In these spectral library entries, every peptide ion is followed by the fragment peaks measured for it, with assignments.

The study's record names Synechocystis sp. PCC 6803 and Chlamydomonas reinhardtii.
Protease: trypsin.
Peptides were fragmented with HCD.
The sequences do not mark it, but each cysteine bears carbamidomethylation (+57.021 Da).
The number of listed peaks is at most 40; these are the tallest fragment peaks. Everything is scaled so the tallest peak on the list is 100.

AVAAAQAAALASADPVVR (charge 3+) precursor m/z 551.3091
• [120.081,10]
• [123.696,6]
• [129.102,6]
• [131.365,6]
• [138.475,5]
• [143.081,6] <internal AA>
• [143.118,29] <a2>
• [149.477,6]
• [150.247,6]
• [154.097,7]
• [171.113,20] <b2>
• [175.119,10] <y1>
• [187.407,6]
• [200.103,7] <internal AQ>
• [202.319,6]
• [207.625,6]
• [214.118,9] <internal AAA>
• [217.082,8]
• [222.111,6]
• [226.270,100]
• [226.286,21]
• [244.846,5]
• [292.163,7]
• [342.175,9] <internal AAAQ>
• [396.555,7]
• [470.308,80] <y4>
• [484.252,9]
• [583.316,7] <b7>
• [585.335,10] <y5>
• [626.325,6]
• [654.355,10] <b8>
• [725.394,13] <b9>
• [743.402,35] <y7>
• [814.439,30] <y8>
• [983.961,6]
• [998.562,9] <y10>
• [1162.954,6]
Match confidence: secure, 99%

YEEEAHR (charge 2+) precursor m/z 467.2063
• [136.075,58] <imm. Y>
• [156.413,6]
• [175.118,7] <y1>
• [226.275,100]
• [265.118,27] <a2>
• [293.112,7] <b2>
• [312.176,7] <y2>
• [337.322,7]
• [383.214,11] <y3>
• [506.429,6]
• [512.259,8] <y4>
• [641.296,43] <y5>
• [763.505,6]
• [770.340,21] <y6>
• [771.331,8]
• [847.657,7]
Match confidence: secure, 99%

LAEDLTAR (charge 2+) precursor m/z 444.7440
• [120.448,4]
• [148.378,4]
• [157.133,37] <a2>
• [175.119,12] <y1>
• [185.128,36] <b2>
• [201.087,8] <internal AE>
• [219.054,4]
• [226.262,6]
• [226.275,84]
• [347.203,17] <y3>
• [379.705,5]
• [460.287,31] <y4>
• [477.874,5]
• [525.639,5]
• [575.315,30] <y5>
• [644.494,4]
• [686.345,10] <y6-H2O>
• [696.523,5]
• [704.356,100] <y6>
• [775.392,67] <y7>
• [787.114,6]
Match confidence: secure, 99%

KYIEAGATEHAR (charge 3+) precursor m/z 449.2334
• [129.102,66]
• [136.076,28] <imm. Y>
• [173.119,9]
• [173.128,100]
• [175.119,20] <y1>
• [192.110,17] <y3²⁺>
• [201.123,22]
• [215.139,17]
• [226.270,48]
• [226.285,15]
• [243.134,21]
• [246.155,18] <y2>
• [247.144,12]
• [249.159,32]
• [260.501,7]
• [277.155,7]
• [284.171,7]
• [307.155,11] <y5²⁺>
• [377.197,8]
• [383.214,26] <y3>
• [398.692,12]
• [406.705,8] <y8²⁺>
• [440.208,10]
• [443.227,8] <parent-H2O³⁺>
• [462.221,14] <y9-H2O²⁺>
• [512.256,26] <y4>
• [613.302,23] <y5>
• [615.300,8]
• [633.306,31]
• [662.350,9] <b6>
• [679.295,9]
• [697.304,37]
• [730.354,9]
• [741.367,26] <y7>
• [742.361,9]
• [757.374,7]
• [812.398,43] <y8>
• [907.735,7]
• [923.429,10] <y9-H2O>
• [941.441,34] <y9>
Match confidence: secure, 99%